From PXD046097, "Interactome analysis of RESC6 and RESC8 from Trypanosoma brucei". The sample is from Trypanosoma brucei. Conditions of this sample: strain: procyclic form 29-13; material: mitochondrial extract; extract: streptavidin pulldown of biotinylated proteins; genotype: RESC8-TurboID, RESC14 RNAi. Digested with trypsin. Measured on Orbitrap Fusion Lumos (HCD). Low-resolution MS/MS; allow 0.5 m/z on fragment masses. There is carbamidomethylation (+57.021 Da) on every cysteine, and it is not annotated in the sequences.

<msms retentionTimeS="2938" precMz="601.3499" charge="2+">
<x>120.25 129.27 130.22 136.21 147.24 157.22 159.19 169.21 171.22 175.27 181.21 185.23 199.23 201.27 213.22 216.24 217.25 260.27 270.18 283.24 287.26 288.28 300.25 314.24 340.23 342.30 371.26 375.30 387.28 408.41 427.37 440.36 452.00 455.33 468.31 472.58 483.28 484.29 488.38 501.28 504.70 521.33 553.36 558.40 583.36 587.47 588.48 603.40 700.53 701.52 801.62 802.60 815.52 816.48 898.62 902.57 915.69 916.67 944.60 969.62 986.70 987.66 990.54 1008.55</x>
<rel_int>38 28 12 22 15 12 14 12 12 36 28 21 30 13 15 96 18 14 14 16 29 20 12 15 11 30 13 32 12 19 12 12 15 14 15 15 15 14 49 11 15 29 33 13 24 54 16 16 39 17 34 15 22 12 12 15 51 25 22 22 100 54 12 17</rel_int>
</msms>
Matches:
1. SQANTLVLSIR: near certain
Intensity explained: 50%
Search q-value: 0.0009
Organism: Trypanosoma brucei
Residues whose order the peaks leave open: S1-Q2
Ion assignments:
157.22: y1-H2O
175.27: y1
199.23: b2-NH3
216.24: b2
270.18: b3-NH3
287.26: b3
288.28: y2
375.30: y3
488.38: y4
587.47: y5
588.48: y5 iso1
700.53: y6
701.52: y6 iso1
801.62: y7
802.60: y7 iso1
898.62: y8-NH3
915.69: y8
916.67: y8 iso1
969.62: y9-NH3
986.70: y9
987.66: y9 iso1